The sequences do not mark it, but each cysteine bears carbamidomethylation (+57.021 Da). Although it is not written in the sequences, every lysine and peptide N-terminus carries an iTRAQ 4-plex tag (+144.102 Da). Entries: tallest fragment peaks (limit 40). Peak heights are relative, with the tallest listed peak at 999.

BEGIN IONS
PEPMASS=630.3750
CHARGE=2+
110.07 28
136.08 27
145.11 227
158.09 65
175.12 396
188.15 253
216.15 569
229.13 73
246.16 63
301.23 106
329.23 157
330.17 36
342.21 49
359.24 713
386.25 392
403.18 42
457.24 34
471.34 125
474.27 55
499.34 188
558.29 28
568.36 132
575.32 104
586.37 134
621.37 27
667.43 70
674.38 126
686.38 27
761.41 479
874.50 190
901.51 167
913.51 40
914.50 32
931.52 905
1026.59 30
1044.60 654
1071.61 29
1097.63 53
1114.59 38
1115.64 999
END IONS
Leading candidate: AIGLSVTDLAR (almost certain, 99%)
PTMs: only the fixed ones
Monoisotopic mass: 1258.7367 Da
Mass error: -1.0 ppm
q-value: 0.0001
Taxon: Mus musculus
Neutral mass: 1258.735 Da
Residues whose order the peaks leave open: none
Annotated peaks:
175.12  y1
246.16  y2
359.24  y3
474.27  y4
575.32  y5
674.38  y6
761.41  y7
874.50  y8
931.52  y9
1044.60  y10
216.15  b1
329.23  b2
386.25  b3
499.34  b4
586.37  b5
901.51  b8
158.09  y1-NH3
229.13  y2-NH3
342.21  y3-NH3
457.24  y4-NH3
558.29  y5-NH3
913.51  y9-H2O
914.50  y9-NH3
1026.59  y10-H2O
568.36  b5-H2O
667.43  b6-H2O
188.15  a1
301.23  a2
471.34  a4
621.37  prec-H2O^2+
330.17  TDL internal
403.18  SVTD internal
145.11  tag ion

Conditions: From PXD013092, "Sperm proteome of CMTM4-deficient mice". Sample origin: Mus musculus. Sample conditions: material: sperm; itraq mix: Cmtm4 knockout and wild type. Protease: trypsin. Instrument for these spectra: Q Exactive.